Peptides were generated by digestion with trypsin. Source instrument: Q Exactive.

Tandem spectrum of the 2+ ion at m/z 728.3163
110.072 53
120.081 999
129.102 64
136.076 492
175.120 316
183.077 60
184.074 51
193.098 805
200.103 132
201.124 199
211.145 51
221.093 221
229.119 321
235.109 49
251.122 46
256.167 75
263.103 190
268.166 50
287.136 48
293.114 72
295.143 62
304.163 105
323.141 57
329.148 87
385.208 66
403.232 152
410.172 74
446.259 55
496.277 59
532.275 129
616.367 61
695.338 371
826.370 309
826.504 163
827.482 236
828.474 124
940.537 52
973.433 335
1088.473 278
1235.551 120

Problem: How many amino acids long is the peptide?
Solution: It has 11 residues.

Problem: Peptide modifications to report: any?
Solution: No.

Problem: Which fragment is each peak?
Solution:
immonium F: 120.081
immonium Y: 136.076
y1+: 175.120
a2+: 193.098
internal EV-CO: 201.124
b2+: 221.093
internal EV: 229.119
internal FD-CO: 235.109
internal FD: 263.103
y2-NH3+: 287.136
internal YE: 293.114
y2+: 304.163
y3+: 403.232
internal FDF: 410.172
y4+: 532.275
y5+: 695.338
y8+: 1088.473
y9+: 1235.551

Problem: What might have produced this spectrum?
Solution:
#1 GYFDFMYEVER (confident, 99%)

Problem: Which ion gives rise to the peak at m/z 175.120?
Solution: You are looking at y1+ at m/z 175.120, which corresponds to the last residue (R), charge 1+.

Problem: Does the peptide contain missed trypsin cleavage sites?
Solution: None.

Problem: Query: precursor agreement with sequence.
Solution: We calculate m/z 728.3161, so the error is +0.3 ppm.